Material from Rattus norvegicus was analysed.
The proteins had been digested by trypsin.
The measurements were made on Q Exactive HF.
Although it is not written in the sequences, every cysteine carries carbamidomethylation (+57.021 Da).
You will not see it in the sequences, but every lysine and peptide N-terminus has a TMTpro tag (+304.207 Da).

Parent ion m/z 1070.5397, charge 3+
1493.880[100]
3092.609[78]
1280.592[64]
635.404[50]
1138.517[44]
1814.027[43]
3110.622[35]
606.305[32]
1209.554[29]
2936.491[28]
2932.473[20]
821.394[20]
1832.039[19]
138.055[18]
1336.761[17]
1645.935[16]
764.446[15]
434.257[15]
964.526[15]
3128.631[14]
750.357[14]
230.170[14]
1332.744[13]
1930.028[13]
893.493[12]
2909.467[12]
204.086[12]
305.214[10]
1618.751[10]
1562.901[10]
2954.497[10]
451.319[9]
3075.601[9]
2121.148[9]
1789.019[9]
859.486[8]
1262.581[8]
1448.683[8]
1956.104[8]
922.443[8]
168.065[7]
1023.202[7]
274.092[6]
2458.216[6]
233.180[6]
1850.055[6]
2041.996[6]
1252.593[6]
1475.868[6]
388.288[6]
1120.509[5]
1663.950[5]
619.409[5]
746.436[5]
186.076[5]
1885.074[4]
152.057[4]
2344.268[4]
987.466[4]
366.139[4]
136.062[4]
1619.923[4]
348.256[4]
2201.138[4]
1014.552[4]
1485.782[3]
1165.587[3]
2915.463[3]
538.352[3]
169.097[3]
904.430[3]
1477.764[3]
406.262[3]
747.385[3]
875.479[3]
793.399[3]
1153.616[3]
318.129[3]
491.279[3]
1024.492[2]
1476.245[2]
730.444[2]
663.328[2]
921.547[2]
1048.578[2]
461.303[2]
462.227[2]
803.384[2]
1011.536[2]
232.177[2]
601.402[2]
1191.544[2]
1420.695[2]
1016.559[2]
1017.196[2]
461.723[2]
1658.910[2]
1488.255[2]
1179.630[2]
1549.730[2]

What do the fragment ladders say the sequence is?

Precursor m/z = 1070.5397, charge = 3+, neutral mass = 3208.597 Da.

y-ion series, C-terminus onward, starting at 19.018 (water plus a proton):
y1 451.319: +432.301 = K(+304.21)
y2 538.352: +87.033 = S
y3 635.404: +97.052 = P
y4 764.446: +129.042 = E
y5 893.493: +129.047 = E
y6 964.526: +71.033 = A
y8 1493.880: +529.354 = possibly K(+304.21) + P (order not shown)
y 1930.028: +436.148 = a gap, not read here
The gap from the last y ion to the whole peptide (MH+) is 1279.58, which corresponds to a gap, not read here

b series read N-terminus first; origin at a proton (1.007):
b1 434.257: +433.250 = E with the terminal +304.21
b2 491.279: +57.022 = G
b3 606.305: +115.026 = D
b4 663.328: +57.023 = G
b5 750.357: +87.029 = S
b6 821.394: +71.037 = A
b7 922.443: +101.049 = T
b9 1138.517: +216.074 = possibly D + T, or E + S (order not shown)
b10 1209.554: +71.037 = A
b11 1280.592: +71.038 = A
b13 1448.683: +168.091 = possibly A + P (order not shown)
b14 1549.730: +101.047 = T

b 1549.730 plus y 1493.880 differs from the neutral mass plus two protons by 167.00 = S(+79.97)

Result: EGDGSAT<216.074>AA<168.091>TS(ph)<529.354>AEEPSK, incomplete where a mass is shown.

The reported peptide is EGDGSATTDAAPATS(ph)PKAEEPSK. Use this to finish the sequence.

The gap of 216.074 is TD, calculated 216.075.
The gap of 168.091 is PA, calculated 168.090.
The gap of 529.354 is PK(tmtpro), calculated 529.355.
Total: 3208.596 Da calculated, 3208.597 Da from the precursor.

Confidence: 0.99
Assignments: {"y8": 1493.880, "b11": 1280.592, "y3": 635.404, "b9": 1138.517, "b3": 606.305, "b10": 1209.554, "b6": 821.394, "y12-H3PO4": 1832.039, "y4": 764.446, "b1": 434.257, "y6": 964.526, "b5": 750.357, "y12": 1930.028, "y5": 893.493, "whole tag": 305.214, "b15-H3PO4": 1618.751, "y9-H3PO4": 1562.901, "y1": 451.319, "int PKAEE": 859.486, "b11-H2O": 1262.581, "b13": 1448.683, "b7": 922.443, "a11": 1252.593, "y8-H2O": 1475.868, "b9-H2O": 1120.509, "y10-H3PO4": 1663.950, "y4-H2O": 746.436, "y2": 538.352, "int AP": 169.097, "b7-H2O": 904.430, "a1": 406.262, "y5-H2O": 875.479, "a6": 793.399, "int TTD": 318.129, "b2": 491.279, "int PKAE": 730.444, "b4": 663.328, "b6-H2O": 803.384, "int PKA": 601.402, "b10-H2O": 1191.544, "a13": 1420.695, "b14": 1549.730}